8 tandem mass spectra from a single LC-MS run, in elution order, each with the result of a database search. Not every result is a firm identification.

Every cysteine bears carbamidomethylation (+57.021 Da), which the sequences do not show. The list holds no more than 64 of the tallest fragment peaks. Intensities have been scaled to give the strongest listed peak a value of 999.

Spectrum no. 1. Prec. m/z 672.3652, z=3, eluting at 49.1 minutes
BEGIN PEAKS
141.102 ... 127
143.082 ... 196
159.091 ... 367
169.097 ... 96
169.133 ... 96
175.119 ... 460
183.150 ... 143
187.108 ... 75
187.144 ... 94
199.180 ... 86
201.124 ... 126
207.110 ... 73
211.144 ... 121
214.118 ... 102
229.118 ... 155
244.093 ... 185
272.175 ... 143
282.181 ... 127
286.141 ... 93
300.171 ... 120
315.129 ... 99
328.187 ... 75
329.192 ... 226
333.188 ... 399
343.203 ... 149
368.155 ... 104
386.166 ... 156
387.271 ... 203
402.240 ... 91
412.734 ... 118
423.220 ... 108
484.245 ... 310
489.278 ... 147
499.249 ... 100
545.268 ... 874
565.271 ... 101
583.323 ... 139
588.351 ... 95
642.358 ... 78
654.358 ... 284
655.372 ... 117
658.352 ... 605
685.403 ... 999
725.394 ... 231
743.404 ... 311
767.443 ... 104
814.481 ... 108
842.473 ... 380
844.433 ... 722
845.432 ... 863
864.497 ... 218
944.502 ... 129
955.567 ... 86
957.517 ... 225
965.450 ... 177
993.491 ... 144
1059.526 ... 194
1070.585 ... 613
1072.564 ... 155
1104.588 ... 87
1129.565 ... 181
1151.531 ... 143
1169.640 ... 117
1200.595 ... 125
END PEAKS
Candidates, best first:
#1 RLVDTGTVLDVCPVSNLR selected as M+1 - almost certain
Precursor neutral mass: 2014.074 Da (M+1 peak)
Peak annotations: y1+ = 175.119 | internal LVD = 328.187 | y6++ = 343.203 | b8-H2O++ = 412.734 | y7++ = 423.220 | y4+ = 489.278 | y5+ = 588.351 | b6+ = 642.358 | y6+ = 685.403 | b7-H2O+ = 725.394 | b7+ = 743.404 | a8+ = 814.481 | b8+ = 842.473 | y7+ = 845.432 | y8+ = 944.502 | b9+ = 955.567 | y9+ = 1059.526 | b10+ = 1070.585

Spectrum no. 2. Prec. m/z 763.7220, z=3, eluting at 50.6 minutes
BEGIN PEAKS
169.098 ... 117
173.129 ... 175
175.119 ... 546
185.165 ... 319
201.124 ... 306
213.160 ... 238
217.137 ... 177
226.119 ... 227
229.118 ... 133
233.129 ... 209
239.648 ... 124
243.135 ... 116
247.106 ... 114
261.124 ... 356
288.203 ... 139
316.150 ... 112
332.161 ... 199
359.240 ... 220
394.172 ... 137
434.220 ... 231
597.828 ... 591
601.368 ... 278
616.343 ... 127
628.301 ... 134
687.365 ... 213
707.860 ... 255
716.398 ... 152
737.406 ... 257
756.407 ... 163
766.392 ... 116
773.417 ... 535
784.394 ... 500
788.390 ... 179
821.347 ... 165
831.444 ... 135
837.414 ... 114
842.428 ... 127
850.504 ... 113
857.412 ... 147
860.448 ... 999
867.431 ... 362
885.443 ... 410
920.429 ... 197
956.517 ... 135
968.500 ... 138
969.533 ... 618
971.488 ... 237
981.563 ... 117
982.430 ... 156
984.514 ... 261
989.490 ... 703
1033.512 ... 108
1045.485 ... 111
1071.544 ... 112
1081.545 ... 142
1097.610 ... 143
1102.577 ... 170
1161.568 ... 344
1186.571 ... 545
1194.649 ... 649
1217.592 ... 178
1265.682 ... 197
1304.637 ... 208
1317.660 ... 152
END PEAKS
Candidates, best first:
#1 EGDRVAGVTVSDLESGDEIALR selected as M+1 - almost certain
Precursor neutral mass: 2288.144 Da (M+1 peak)
Peak annotations: internal VT-CO = 173.129 | y1+ = 175.119 | internal VT = 201.124 | internal DL = 229.118 | internal LE = 243.135 | y2+ = 288.203 | internal SDL = 316.150 | y3+ = 359.240 | b9-H2O++ = 434.220 | y5+ = 601.368 | b6+ = 628.301 | y6+ = 716.398 | b8-H2O+ = 766.392 | y7+ = 773.417 | b8+ = 784.394 | y8+ = 860.448 | b9-H2O+ = 867.431 | b9+ = 885.443 | a10+ = 956.517 | y9-H2O+ = 971.488 | b10+ = 984.514 | y9+ = 989.490 | b11+ = 1071.544 | y10+ = 1102.577 | b12+ = 1186.571 | y11+ = 1217.592 | y12+ = 1304.637

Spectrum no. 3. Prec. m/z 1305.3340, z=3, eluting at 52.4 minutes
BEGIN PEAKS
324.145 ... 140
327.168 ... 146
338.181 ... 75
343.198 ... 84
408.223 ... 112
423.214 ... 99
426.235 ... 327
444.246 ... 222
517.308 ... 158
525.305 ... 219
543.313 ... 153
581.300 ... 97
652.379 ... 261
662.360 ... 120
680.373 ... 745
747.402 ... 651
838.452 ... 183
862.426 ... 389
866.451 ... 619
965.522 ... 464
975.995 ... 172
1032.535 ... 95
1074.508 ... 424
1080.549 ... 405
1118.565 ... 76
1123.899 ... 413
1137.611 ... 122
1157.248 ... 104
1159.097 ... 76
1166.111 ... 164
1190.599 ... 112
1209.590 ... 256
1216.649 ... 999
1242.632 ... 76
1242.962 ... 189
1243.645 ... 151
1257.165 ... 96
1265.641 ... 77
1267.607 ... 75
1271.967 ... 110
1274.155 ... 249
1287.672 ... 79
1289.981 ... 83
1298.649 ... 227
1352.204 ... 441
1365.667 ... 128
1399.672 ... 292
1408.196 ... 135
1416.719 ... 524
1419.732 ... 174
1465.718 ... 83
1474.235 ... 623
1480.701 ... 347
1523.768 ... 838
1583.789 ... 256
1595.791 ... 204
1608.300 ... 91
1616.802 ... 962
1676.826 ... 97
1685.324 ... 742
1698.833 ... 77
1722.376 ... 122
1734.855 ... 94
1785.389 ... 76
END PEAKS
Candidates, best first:
#1 VSGVTVHWVDEGVDTGPIIAQRPVPVEPDDTEQTLR selected as M+2 - almost certain
Precursor neutral mass: 3912.980 Da (M+2 peak)
Peak annotations: internal HW = 324.145 | internal TVH = 338.181 | b4+ = 343.198 | internal VHW = 423.214 | b5-H2O+ = 426.235 | b5+ = 444.246 | y4+ = 517.308 | b6-H2O+ = 525.305 | b6+ = 543.313 | a7+ = 652.379 | b7-H2O+ = 662.360 | b7+ = 680.373 | y6+ = 747.402 | a8+ = 838.452 | y7+ = 862.426 | b8+ = 866.451 | b9+ = 965.522 | y17++ = 975.995 | y18++ = 1032.535 | y9+ = 1074.508 | b10+ = 1080.549 | y20++ = 1137.611 | b22++ = 1159.097 | y21++ = 1166.111 | b11+ = 1209.590 | y22++ = 1216.649 | y34+++ = 1242.632 | y34+++ M+1 = 1242.962 | b24++ = 1257.165 | y23-NH3++ = 1265.641 | y23++ = 1274.155 | precursor-H2O+++ = 1298.649 | y25++ = 1352.204 | b13+ = 1365.667 | y12+ = 1399.672 | y26-NH3++ = 1408.196 | y26++ = 1416.719 | b27++ = 1419.732 | y27-NH3++ = 1465.718 | y27++ = 1474.235 | b14+ = 1480.701 | y28++ = 1523.768 | y14+ = 1595.791 | y29-NH3++ = 1608.300 | y29++ = 1616.802 | y30-NH3++ = 1676.826 | y30++ = 1685.324 | y31++ = 1734.855 | y32++ = 1785.389

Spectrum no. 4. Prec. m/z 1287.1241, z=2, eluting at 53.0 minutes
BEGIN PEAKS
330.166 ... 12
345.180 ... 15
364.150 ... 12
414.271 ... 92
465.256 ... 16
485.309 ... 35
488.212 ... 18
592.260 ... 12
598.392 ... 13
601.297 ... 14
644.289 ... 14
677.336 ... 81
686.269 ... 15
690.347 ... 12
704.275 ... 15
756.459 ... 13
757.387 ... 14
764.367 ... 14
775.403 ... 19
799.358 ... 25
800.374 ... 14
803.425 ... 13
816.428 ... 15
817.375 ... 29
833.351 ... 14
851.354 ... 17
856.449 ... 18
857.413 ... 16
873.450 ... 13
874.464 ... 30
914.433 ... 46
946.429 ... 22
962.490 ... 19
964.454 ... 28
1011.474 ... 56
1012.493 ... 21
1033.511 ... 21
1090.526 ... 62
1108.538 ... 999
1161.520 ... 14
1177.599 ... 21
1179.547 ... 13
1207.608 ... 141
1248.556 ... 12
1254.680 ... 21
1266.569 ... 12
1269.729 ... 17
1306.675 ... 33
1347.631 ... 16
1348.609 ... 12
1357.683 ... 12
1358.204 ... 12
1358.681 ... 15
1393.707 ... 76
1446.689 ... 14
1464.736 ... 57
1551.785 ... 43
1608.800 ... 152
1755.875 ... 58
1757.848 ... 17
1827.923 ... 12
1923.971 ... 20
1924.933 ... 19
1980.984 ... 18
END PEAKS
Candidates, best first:
#1 IDTFDGPAFGSASVVPPGGRPDSPTAG selected as M+1 - almost certain
Precursor neutral mass: 2572.234 Da (M+1 peak)
Peak annotations: b3+ = 330.166 | y4+ = 345.180 | internal DTF = 364.150 | internal PPGGR = 465.256 | b5+ = 592.260 | y7+ = 644.289 | b8-H2O+ = 799.358 | b8+ = 817.375 | y9+ = 857.413 | y10+ = 914.433 | b9-H2O+ = 946.429 | y21++ = 962.490 | b9+ = 964.454 | y11+ = 1011.474 | y12-H2O+ = 1090.526 | y12+ = 1108.538 | b12-H2O+ = 1161.520 | b12+ = 1179.547 | y13+ = 1207.608 | b13-H2O+ = 1248.556 | b13+ = 1266.569 | y14+ = 1306.675 | b14-H2O+ = 1347.631 | y15+ = 1393.707 | b15-H2O+ = 1446.689 | y16+ = 1464.736 | y17+ = 1551.785 | y18+ = 1608.800 | y19+ = 1755.875 | y21+ = 1923.971 | y22+ = 1980.984

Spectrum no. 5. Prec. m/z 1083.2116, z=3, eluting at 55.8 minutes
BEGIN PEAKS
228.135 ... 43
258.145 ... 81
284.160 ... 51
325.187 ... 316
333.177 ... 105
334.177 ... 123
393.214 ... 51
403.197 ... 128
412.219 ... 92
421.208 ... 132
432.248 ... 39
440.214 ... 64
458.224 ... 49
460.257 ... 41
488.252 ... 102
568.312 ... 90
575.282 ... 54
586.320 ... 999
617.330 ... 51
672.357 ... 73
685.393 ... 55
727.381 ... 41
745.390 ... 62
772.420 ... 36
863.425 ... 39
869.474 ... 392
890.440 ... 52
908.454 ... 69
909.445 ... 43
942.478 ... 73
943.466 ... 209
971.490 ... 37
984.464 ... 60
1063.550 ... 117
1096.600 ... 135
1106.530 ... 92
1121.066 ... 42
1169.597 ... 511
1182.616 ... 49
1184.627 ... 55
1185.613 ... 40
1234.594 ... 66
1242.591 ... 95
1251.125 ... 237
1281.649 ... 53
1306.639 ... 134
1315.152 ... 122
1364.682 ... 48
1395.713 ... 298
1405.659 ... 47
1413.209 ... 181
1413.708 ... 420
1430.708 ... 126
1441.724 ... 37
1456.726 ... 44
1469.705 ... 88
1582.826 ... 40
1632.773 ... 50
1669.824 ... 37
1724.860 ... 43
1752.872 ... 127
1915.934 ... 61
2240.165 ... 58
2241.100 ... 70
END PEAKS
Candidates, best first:
#1 YGLSPVQYPDFAALRGDPSDNLPSVPGVGEK selected as M+2 - almost certain
Precursor neutral mass: 3246.613 Da (M+2 peak)
Peak annotations: internal VQ = 228.135 | y2-H2O+ = 258.145 | internal SPV = 284.160 | internal PVQ = 325.187 | y3+ = 333.177 | b3+ = 334.177 | a4+ = 393.214 | b4-H2O+ = 403.197 | internal SPVQ = 412.219 | b4+ = 421.208 | y4+ = 432.248 | internal DNLP = 440.214 | internal PVQY = 488.252 | y6-H2O+ = 568.312 | y6+ = 586.320 | b6+ = 617.330 | y7+ = 685.393 | b7-H2O+ = 727.381 | b7+ = 745.390 | y8+ = 772.420 | y9+ = 869.474 | b8-H2O+ = 890.440 | b8+ = 908.454 | y28+++ = 971.490 | y21++ = 1063.550 | y11+ = 1096.600 | y22++ = 1121.066 | y23++ = 1169.597 | y24++ = 1251.125 | y25-NH3++ = 1306.639 | y25++ = 1315.152 | y26++ = 1364.682 | y14+ = 1395.713 | y27++ = 1413.209 | y27++ M+1 = 1413.708 | y28++ = 1456.726 | y22+ = 2241.100

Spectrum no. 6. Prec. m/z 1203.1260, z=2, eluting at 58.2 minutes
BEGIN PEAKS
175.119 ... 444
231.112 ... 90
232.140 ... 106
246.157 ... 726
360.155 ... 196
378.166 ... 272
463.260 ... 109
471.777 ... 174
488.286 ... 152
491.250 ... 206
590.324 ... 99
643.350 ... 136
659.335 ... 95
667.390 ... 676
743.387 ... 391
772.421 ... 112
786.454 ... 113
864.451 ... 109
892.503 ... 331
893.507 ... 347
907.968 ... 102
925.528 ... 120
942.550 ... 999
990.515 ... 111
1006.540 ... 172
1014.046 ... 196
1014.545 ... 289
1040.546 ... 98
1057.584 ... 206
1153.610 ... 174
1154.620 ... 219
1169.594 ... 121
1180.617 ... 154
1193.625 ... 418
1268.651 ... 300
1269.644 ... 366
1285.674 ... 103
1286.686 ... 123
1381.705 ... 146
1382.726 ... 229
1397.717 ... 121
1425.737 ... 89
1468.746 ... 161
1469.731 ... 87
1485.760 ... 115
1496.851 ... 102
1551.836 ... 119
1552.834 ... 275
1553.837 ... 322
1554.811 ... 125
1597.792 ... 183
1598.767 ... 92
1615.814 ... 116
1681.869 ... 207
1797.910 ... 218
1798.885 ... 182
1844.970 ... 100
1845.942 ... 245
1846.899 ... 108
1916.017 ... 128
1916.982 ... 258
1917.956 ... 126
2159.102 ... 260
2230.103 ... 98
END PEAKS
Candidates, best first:
#1 FTEIVSLEAEVEDLQGRLEAR selected as M+1 - almost certain
Precursor neutral mass: 2404.237 Da (M+1 peak)
Peak annotations: y1+ = 175.119 | b2-H2O+ = 231.112 | y2+ = 246.157 | b3-H2O+ = 360.155 | b3+ = 378.166 | y4+ = 488.286 | b4+ = 491.250 | b5+ = 590.324 | y11++ = 643.350 | b6-H2O+ = 659.335 | y13++ = 743.387 | b7-H2O+ = 772.421 | y15++ = 864.451 | y16++ = 907.968 | y8-NH3+ = 925.528 | y8+ = 942.550 | b9+ = 990.515 | y18++ = 1014.046 | y18++ M+1 = 1014.545 | y9-NH3+ = 1040.546 | y9+ = 1057.584 | y10-NH3+ = 1169.594 | precursor-H2O++ = 1193.625 | y11-NH3+ = 1268.651 | y11-NH3+ M+1 = 1269.644 | y11+ = 1285.674 | y11+ M+1 = 1286.686 | y12-NH3+ = 1397.717 | y13-NH3+ = 1468.746 | y13+ = 1485.760 | y14-NH3+ = 1597.792 | y16-NH3+ = 1797.910 | b17+ = 1916.982 | b19+ = 2159.102 | b20+ = 2230.103

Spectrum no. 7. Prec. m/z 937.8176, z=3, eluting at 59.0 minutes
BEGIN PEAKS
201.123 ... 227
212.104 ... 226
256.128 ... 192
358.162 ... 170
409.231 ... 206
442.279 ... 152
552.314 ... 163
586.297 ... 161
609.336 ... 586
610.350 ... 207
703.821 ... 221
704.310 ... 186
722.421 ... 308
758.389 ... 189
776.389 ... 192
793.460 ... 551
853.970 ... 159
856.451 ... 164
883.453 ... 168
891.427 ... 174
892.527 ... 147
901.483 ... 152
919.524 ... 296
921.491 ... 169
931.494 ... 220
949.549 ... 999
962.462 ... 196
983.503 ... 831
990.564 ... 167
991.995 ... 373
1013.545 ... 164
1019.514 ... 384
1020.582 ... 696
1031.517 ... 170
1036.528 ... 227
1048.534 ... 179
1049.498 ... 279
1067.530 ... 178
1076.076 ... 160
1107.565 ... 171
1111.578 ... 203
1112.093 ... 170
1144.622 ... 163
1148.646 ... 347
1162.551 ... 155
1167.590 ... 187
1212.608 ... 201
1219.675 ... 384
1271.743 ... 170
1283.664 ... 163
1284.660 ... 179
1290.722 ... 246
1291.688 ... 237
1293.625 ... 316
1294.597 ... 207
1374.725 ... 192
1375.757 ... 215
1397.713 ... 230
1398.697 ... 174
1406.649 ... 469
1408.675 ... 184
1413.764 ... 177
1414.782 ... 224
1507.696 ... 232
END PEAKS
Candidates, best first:
#1 KAFETAGADASLEDIAAQAGVAIGTLYR selected as M+2 - almost certain
Precursor neutral mass: 2810.431 Da (M+2 peak)
Peak annotations: internal SL = 201.123 | internal LED = 358.162 | y4+ = 552.314 | y5+ = 609.336 | y12++ = 610.350 | b14++ = 703.821 | y6+ = 722.421 | b8-H2O+ = 758.389 | b8+ = 776.389 | y7+ = 793.460 | b9+ = 891.427 | y8+ = 892.527 | y9+ = 949.549 | b10+ = 962.462 | y10+ = 1020.582 | b11+ = 1049.498 | y11+ = 1148.646 | y24++ = 1167.590 | y12+ = 1219.675 | y13+ = 1290.722 | b14+ = 1406.649

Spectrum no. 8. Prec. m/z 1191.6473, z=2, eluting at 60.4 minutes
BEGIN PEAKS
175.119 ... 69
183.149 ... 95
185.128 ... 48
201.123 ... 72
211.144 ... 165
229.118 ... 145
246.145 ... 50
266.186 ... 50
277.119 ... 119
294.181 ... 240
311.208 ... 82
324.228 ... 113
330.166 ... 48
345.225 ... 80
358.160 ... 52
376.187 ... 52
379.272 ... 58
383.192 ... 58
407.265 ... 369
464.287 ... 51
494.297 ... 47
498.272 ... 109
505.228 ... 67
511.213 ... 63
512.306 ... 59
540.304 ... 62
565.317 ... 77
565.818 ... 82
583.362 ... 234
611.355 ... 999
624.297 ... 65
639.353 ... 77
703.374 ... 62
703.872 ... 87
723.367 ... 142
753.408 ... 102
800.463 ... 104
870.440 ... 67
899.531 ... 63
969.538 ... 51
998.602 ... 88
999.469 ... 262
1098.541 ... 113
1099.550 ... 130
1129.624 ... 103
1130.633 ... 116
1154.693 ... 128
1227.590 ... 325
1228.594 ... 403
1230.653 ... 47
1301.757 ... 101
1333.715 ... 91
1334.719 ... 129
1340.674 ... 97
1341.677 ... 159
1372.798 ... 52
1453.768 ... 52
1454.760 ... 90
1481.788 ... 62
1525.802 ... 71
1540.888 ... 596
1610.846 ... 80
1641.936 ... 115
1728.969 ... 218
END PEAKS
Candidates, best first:
#1 GFPPVIPPNSDLVFEVELLAIN selected as M+2 - about even
Precursor neutral mass: 2381.280 Da (M+2 peak)
Peak annotations: y2-NH3+ = 229.118 | y2+ = 246.145 | b5+ = 498.272 | a6+ = 583.362 | b6+ = 611.355 | y10-NH3+ = 1129.624 | y10-NH3+ M+1 = 1130.633 | b13+ = 1333.715 | b13+ M+1 = 1334.719

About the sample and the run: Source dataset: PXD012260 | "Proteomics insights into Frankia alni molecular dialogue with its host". The sample derives from Frankia alni ACN14a. Sample conditions: strain: ACN14a. The peptides come from proteins digested with trypsin. Acquired on Q Exactive.